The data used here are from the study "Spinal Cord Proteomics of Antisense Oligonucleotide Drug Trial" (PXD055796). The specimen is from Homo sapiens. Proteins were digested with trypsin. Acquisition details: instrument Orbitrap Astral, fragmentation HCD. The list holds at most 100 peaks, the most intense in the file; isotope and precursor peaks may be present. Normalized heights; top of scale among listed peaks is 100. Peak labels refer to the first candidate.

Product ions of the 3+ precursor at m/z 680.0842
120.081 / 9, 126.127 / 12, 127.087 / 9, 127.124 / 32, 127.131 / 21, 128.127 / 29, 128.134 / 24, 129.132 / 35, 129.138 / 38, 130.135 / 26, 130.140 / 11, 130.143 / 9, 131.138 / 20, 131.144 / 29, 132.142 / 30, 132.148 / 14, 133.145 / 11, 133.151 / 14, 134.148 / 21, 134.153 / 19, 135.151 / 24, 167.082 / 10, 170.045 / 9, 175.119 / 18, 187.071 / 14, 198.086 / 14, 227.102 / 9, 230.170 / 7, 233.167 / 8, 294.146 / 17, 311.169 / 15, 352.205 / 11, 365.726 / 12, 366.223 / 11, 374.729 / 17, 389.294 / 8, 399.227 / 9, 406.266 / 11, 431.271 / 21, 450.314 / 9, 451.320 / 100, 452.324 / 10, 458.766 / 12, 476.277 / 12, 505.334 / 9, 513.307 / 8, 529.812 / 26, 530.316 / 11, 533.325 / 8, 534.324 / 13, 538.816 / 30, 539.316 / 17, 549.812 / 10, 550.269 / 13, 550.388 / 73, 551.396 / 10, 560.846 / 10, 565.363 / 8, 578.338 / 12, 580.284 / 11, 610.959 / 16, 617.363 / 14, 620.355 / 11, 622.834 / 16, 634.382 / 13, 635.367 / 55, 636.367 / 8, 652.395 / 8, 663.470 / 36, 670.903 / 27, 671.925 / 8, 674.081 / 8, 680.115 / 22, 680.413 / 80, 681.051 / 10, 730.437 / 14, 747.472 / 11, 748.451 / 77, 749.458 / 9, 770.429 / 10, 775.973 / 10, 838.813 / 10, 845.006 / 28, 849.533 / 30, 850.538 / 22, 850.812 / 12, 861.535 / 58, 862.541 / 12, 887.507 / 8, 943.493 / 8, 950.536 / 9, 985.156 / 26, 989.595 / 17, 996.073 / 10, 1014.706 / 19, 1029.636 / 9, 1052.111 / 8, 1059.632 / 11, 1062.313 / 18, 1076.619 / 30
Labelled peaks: y1 (451.320), b4 (748.451), y2 (550.388), b5 (861.535), b3 (635.367), reporter (129.138), y3 (663.470), reporter (129.132), reporter (127.124), b7 (1076.619), reporter (132.142), y5 (849.533), reporter (131.144), reporter (128.127), reporter (130.135), reporter (135.151), reporter (128.134), y5 iso1 (850.538), reporter (127.131), reporter (134.148), reporter (131.138), reporter (134.153), b6 (989.595), reporter (133.151), b3-H2O (617.363), reporter (132.148), b4-H2O (730.437), b2 (534.324), b5 iso1 (862.541), reporter (126.127), reporter (133.145), b1 (406.266), reporter (130.140), y1 iso1 (452.324), y2 iso1 (551.396), b4 iso1 (749.458), reporter (130.143), parent-H2O 3+ (674.081), b3 iso1 (636.367)
ID: [+304.2071]-TQTLLQSLGELVK[+304.2071]
How sure: near certain, 99%
Modifications: a TMTpro tag on the N-terminus and a TMTpro tag on K13
Chemical formula: C79[13C]14H162N18[15N]4O27
Precursor mass error: -1.1 ppm
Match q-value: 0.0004